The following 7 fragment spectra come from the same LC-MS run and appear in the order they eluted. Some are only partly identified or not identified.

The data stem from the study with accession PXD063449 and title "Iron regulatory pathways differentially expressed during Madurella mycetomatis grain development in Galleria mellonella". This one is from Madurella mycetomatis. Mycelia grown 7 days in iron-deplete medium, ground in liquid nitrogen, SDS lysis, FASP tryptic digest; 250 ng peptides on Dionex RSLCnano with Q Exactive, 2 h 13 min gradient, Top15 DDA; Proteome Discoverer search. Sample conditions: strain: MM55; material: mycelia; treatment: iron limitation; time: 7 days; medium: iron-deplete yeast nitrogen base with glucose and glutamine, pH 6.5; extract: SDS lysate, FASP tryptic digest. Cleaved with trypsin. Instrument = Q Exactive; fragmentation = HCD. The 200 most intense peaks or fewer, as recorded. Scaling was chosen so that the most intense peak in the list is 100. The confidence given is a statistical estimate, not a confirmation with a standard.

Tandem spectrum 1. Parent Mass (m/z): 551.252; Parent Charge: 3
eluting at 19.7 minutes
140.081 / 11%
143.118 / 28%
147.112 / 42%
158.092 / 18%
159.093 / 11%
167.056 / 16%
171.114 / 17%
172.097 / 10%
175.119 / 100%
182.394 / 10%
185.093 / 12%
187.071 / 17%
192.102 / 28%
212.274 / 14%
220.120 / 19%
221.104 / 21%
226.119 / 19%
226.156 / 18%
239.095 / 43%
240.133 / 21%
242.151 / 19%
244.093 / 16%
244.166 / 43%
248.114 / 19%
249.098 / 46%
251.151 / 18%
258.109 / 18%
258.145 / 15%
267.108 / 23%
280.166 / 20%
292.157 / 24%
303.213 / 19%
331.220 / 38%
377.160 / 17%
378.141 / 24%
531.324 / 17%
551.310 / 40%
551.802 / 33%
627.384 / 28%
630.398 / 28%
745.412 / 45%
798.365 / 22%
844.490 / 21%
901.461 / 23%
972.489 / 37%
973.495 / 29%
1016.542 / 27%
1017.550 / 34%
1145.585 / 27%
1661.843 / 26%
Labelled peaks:
175.119 y1
331.220 y2
292.157 y4++
171.114 b2
158.092 y1-NH3
143.118 a2
Peptide candidates: {"IGIGNGPDDDDHDRR": "weak"}

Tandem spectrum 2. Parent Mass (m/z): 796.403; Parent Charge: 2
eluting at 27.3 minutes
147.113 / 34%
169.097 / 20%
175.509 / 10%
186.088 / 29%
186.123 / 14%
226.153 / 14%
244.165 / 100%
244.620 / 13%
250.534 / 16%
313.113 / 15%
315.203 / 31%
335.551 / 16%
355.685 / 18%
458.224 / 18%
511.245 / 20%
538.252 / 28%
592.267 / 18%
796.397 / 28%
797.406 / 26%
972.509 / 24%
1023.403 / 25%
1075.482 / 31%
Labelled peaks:
147.113 y1
244.165 y2
315.203 y3
972.509 y10
226.153 y2-H2O
796.397 prec++
Peptide candidates: {"KYNVDADGLTAEAPK": "strong"}
Order not fixed by the main ion series: K1-D5, A6-E12

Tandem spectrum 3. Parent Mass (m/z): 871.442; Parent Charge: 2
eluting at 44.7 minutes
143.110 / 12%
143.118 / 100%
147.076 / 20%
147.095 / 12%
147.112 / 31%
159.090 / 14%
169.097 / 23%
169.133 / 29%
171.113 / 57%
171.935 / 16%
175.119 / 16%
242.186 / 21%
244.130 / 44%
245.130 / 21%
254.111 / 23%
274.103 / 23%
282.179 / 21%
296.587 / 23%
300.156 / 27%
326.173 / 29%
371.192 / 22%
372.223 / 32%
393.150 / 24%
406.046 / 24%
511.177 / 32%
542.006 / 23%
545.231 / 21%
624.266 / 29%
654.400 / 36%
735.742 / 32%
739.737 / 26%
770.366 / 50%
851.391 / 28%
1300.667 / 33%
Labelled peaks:
147.112 y1
770.366 y6
1300.667 y11
171.113 b2
300.156 b3
371.192 b4
242.186 y2-H2O
143.118 a2
511.177 internal HEED
Peptide candidates: {"GIEAAGFVNIHEEDIK": "strong"}
Order not fixed by the main ion series: G1-I2, G6-I10, H11-I15

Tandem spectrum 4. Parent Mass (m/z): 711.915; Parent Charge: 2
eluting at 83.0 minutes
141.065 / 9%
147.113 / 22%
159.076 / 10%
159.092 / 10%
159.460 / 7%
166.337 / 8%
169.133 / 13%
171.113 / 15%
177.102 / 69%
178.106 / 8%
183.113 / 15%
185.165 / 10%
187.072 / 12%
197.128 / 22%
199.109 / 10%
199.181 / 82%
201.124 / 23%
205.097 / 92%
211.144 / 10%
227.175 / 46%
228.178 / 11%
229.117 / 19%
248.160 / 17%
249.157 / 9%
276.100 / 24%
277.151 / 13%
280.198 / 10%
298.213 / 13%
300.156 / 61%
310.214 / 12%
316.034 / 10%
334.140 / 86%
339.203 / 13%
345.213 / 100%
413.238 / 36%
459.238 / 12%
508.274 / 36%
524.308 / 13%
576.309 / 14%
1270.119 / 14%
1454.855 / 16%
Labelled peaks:
147.113 y1
248.160 y2
345.213 y3
508.274 y4
227.175 b2
199.181 a2
298.213 internal ALL
300.156 internal IDA
413.238 internal LIDA
228.178 b2 isotope
Peptide candidates: {"LLIDALLYYPTK": "moderate"}

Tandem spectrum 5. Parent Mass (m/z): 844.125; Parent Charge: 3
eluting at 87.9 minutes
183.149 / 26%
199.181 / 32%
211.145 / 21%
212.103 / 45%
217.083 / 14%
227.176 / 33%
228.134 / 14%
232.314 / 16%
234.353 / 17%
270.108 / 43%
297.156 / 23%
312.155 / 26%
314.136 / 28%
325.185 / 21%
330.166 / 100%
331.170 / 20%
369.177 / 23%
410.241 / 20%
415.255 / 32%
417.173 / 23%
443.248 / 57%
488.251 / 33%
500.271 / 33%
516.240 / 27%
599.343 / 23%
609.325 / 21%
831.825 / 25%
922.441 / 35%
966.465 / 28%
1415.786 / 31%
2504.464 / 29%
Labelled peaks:
609.325 y5
922.441 y8
1415.786 y13
417.173 b4
516.240 b5
Peptide candidates: {"FPGDVFPNLKPLLGLPTDYAEVK": "weak"}

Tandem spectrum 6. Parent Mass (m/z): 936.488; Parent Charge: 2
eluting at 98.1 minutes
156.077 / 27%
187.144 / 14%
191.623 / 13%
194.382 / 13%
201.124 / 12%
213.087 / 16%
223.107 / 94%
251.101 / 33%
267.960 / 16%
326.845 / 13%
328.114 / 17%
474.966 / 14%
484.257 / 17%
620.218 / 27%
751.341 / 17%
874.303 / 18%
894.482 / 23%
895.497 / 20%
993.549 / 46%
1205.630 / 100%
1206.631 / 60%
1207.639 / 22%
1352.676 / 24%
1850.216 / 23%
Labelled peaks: no ion series assigned
Peptide candidates: no confident match

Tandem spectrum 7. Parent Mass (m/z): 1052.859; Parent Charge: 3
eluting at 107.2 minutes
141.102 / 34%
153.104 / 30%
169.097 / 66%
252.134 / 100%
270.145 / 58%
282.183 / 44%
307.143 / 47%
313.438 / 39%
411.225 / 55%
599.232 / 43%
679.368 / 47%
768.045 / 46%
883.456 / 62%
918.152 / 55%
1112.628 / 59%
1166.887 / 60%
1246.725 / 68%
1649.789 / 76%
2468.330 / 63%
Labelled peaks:
307.143 y2
1649.789 y14
883.456 b9
Peptide candidates: {"VPAELTSANLEPATIPTVDGWIESLMNC[Carbamidomethyl]K": "very weak"}